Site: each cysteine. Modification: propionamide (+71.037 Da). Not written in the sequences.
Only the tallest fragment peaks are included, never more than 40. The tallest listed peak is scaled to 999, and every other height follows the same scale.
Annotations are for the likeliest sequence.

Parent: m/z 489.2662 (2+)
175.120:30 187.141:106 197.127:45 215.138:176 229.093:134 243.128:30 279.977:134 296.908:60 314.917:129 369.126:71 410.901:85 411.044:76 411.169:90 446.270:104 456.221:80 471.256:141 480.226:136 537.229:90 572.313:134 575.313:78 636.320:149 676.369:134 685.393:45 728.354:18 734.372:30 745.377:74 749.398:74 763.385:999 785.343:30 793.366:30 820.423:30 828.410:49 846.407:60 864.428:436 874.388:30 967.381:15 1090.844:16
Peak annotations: 175.120 = y1; 446.270 = y4; 575.313 = y5; 676.369 = y6; 763.385 = y7; 864.428 = y8; 215.138 = b2; 745.377 = y7-H2O; 197.127 = b2-H2O; 187.141 = a2
Likeliest peptide: ITSTETGIR (confidence 99%)
PTMs: none | Mass error: -1.1 ppm | Share of listed intensity explained: 53% | Backbone bonds with an ion: 6 of 8 | Precursor neutral mass: 976.518 Da | Order not fixed by the main ion series: T6-I8

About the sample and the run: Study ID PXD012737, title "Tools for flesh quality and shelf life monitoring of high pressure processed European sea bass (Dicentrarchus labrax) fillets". The origin of the sample is Dicentrarchus labrax. The study tests how high pressure processing (600 MPa, 25 °C, 5 min) affects the quality and shelf life of European sea bass fillets stored at 2 °C, compared with unprocessed control fillets. Label-free SWATH-MS proteomics was run on pooled myofibrillar and sarcoplasmic protein extracts from control and processed fillets after short-term and long-term storage. Conditions of this sample: run type: pooled QC. Digestion enzyme: trypsin. Instrument: TripleTOF 5600.